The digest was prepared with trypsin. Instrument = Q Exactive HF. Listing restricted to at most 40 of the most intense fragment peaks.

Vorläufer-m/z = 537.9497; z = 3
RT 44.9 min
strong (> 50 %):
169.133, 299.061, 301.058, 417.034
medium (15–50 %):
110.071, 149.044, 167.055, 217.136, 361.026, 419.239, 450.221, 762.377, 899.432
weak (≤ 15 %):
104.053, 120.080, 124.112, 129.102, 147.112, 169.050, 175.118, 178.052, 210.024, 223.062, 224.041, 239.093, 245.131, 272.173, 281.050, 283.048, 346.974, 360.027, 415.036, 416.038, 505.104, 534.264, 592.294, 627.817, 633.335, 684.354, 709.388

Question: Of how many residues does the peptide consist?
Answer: Its length is 14 residues.

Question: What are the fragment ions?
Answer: 175.118 -> y1 +R, 272.173 -> y2 +P, 419.239 -> y3 +F, 534.264 -> y4 +D, 633.335 -> y5 +V, 762.377 -> y6 +E, 899.432 -> y7 +H, 450.221 -> y7 2+, 592.294 -> y10 2+ +NGL, 627.817 -> y11 2+ +A, 684.354 -> y12 2+ +L, 245.131 -> b2 +LM, 217.136 -> a2, 104.053 -> immonium M, 110.071 -> immonium H, 120.080 -> immonium F

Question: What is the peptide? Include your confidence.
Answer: LMLANGLHEVDFPR (very strong)

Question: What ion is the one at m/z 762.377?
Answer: At m/z 762.377 the ion is y6, which denotes the last 6 residues (EVDFPR), charge 1+.

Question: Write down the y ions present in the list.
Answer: y1, y2, y3, y4, y5, y6, y7, y10, y11 and y12.

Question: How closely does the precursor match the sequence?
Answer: Taking 537.9486 as the calculated m/z, the error equals +2.1 ppm.

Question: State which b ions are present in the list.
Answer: b2.